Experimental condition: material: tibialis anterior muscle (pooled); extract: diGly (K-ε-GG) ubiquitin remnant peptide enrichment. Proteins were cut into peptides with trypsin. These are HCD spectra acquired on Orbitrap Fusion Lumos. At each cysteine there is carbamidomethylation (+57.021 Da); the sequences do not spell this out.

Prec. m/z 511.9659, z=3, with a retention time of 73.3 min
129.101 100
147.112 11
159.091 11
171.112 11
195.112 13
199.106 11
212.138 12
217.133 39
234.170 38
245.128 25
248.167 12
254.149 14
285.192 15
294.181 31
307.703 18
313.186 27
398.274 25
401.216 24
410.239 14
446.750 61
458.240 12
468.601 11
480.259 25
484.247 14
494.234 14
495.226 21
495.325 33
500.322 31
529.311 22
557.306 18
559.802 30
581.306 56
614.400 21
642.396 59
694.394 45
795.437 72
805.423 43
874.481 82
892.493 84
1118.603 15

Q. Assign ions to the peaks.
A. y1+ = 147.11; y2+ = 294.18; y3+ = 480.26; y4+ = 581.31; y5+ = 694.39; y6+ = 795.44; y7+ = 892.49; y7++ = 446.75; b4+ = 398.27; b5+ = 495.33; b5++ = 248.17; b6+ = 642.40; y1-H2O+ = 129.10; y7-H2O+ = 874.48; y9-H2O+ = 1118.60; y9-H2O++ = 559.80; b6-NH3++ = 313.19; a6+ = 614.40; int(PT-CO) = 171.11; int(PT) = 199.11; int(PF-CO) = 217.13; int(PF) = 245.13; int(GVP) = 254.15; int(KGV) = 285.19; int(LTW) = 401.22; immonium W = 159.09

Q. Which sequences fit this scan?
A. {"IKGVPFPTLTWFK": "99%"}